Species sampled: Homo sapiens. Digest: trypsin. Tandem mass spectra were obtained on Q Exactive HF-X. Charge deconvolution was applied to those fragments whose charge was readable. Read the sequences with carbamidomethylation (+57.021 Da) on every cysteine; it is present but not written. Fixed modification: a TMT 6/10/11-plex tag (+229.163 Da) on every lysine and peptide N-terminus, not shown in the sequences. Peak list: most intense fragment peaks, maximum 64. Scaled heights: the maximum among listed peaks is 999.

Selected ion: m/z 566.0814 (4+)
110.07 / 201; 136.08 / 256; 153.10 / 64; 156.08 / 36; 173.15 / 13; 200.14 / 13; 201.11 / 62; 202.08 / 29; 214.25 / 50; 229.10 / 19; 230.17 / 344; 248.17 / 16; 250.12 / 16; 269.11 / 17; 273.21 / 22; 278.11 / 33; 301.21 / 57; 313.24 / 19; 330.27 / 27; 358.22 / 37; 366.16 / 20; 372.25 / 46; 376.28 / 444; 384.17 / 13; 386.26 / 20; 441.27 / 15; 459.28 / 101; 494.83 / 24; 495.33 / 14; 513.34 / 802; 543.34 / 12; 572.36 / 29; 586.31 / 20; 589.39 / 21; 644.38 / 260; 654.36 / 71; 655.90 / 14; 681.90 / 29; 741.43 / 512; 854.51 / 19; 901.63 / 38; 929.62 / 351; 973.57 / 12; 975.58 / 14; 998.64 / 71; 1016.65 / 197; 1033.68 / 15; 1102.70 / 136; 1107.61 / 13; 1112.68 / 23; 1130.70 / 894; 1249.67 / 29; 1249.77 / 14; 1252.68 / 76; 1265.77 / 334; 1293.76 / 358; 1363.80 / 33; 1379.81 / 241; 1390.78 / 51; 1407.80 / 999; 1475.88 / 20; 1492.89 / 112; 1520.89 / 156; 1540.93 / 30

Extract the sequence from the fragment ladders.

For precursor m/z 566.0814 and charge 4+: neutral mass 2260.296 Da.

y fragments, read from the C-terminus, starting with one water and one proton (19.018):
y1 376.28: +357.26 = K(+229.16)
y2 513.34: +137.06 = H
y3 644.38: +131.04 = M
y4 741.43: +97.05 = P
y5 854.51: +113.08 = L/I
The whole peptide (MH+) lies 1406.79 above the last y ion, matching a stretch that the mass alone does not identify

Series: b; read from: N-terminus; start: a proton (1.007):
b1 301.21: +300.20 = A with the terminal +229.16
b2 372.25: +71.04 = A
b3 459.28: +87.03 = S
b4 572.36: +113.08 = L/I
b5 929.62: +357.26 = K(+229.16)
b6 1016.65: +87.03 = S
b7 1130.70: +114.05 = N
b8 1293.76: +163.06 = Y
b9 1407.80: +114.04 = N
b10 1520.89: +113.09 = L/I

The match is AASLKSNYNLPMHK (calculated mass 2260.297 Da). These steps cannot tell L from I.

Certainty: firm
Interpreted peaks:
imm(H)	110.07
imm(Y)	136.08
internal PM-28	201.11
internal SN	202.08
internal PM	229.10
intact tag	230.17
internal NY-28	250.12
internal MH	269.11
a1	273.21
internal NY	278.11
b1	301.21
internal PMH	366.16
b2	372.25
y1	376.28
b3-18	441.27
b3	459.28
y2-18	495.33
y2	513.34
b4	572.36
y3	644.38
y4	741.43
y5	854.51
a5	901.63
b5	929.62
b6-18	998.64
b6	1016.65
a7	1102.70
b7-18	1112.68
b7	1130.70
a8	1265.77
b8	1293.76
a9	1379.81
b9-17	1390.78
b9	1407.80
a10	1492.89
b10	1520.89